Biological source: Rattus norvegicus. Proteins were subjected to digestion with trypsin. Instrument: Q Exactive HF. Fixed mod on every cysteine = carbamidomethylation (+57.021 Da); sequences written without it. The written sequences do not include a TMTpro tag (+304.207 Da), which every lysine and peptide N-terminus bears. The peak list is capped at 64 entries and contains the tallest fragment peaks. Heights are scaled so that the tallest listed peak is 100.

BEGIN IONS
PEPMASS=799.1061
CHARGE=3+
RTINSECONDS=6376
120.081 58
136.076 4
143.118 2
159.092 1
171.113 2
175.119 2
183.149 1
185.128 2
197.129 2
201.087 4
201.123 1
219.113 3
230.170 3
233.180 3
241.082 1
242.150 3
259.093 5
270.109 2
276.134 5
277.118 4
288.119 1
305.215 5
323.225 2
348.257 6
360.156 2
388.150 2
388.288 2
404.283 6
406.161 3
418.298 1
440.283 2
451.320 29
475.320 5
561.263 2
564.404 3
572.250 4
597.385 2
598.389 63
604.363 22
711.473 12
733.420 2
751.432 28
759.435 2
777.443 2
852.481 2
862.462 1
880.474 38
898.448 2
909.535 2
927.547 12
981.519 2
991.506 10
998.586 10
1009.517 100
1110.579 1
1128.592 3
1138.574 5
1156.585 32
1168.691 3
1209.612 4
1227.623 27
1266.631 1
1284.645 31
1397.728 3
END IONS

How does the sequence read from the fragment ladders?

Precursor at m/z 799.1061 and 3+, hence neutral mass 2394.296 Da.

Beginning at water plus a proton (19.018), read the y ions from the C-terminus:
y1 451.320: +432.302 = K(+304.21)
y2 598.389: +147.069 = F
y3 711.473: +113.084 = L/I
y5 927.547: +216.074 = a gap (could be D + T, or E + S, in either order)
y6 998.586: +71.039 = A
y8 1168.691: +170.105 = a gap (could be A + V, or G + L/I, in either order)
Step from the last y ion to MH+: 1226.61 = a gap of unknown composition

b ions: N-terminus first, starting mass one proton (1.007):
b1 404.283: +403.276 = V with the terminal +304.21
b2 475.320: +71.037 = A
b3 604.363: +129.043 = E
b4 751.432: +147.069 = F
b5 880.474: +129.042 = E
b6 1009.517: +129.043 = E
b7 1156.585: +147.068 = F
b8 1227.623: +71.038 = A
b9 1284.645: +57.022 = G
b10 1397.728: +113.083 = L/I

So far the sequence reads VAEFEEFAGLA[216.074 Da]LFK, with masses in place of the unread parts. L stands for leucine or isoleucine, which have the same mass.

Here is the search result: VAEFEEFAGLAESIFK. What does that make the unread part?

216.074 Da is ES, whose residues add up to 216.075.
Whole peptide: calculated 2394.297 Da, measured 2394.296.

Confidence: 0.99
Matched peaks:
| m/z | ion |
|---|---|
| 120.081 | immonium F |
| 143.118 | internal GL-28 |
| 171.113 | internal GL |
| 185.128 | internal LA |
| 201.087 | internal AE |
| 201.123 | internal SI |
| 219.113 | internal FA |
| 241.082 | internal EE-18 |
| 242.150 | internal AGL |
| 259.093 | internal EE |
| 270.109 | internal AES-18 |
| 276.134 | internal FAG |
| 277.118 | internal EF |
| 288.119 | internal AES |
| 305.215 | intact tag |
| 388.150 | internal EFE-18 |
| 404.283 | b1 |
| 406.161 | internal EFE |
| 451.320 | y1 |
| 475.320 | b2 |
| 598.389 | y2 |
| 604.363 | b3 |
| 711.473 | y3 |
| 733.420 | b4-18 |
| 751.432 | b4 |
| 852.481 | a5 |
| 862.462 | b5-18 |
| 880.474 | b5 |
| 909.535 | y5-18 |
| 927.547 | y5 |
| 981.519 | a6 |
| 991.506 | b6-18 |
| 998.586 | y6 |
| 1009.517 | b6 |
| 1128.592 | a7 |
| 1138.574 | b7-18 |
| 1156.585 | b7 |
| 1168.691 | y8 |
| 1209.612 | b8-18 |
| 1227.623 | b8 |
| 1266.631 | b9-18 |
| 1284.645 | b9 |
| 1397.728 | b10 |